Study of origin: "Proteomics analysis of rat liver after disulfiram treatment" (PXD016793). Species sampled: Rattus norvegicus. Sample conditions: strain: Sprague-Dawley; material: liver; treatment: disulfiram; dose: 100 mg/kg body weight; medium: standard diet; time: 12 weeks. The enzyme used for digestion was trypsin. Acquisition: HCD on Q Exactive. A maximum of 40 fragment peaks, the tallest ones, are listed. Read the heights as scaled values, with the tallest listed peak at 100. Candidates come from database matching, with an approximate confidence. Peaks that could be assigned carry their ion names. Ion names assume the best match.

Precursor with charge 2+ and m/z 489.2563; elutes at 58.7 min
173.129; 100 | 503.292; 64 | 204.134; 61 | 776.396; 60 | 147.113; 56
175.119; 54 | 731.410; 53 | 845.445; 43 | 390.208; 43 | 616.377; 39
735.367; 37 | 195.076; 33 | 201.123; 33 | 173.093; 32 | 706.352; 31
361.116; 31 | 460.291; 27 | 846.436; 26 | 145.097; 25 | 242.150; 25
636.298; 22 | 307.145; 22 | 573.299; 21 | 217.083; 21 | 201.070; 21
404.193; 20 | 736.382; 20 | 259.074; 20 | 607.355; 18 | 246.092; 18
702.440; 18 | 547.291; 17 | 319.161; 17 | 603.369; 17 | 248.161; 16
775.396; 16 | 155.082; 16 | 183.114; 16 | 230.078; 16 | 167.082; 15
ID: no peptide assigned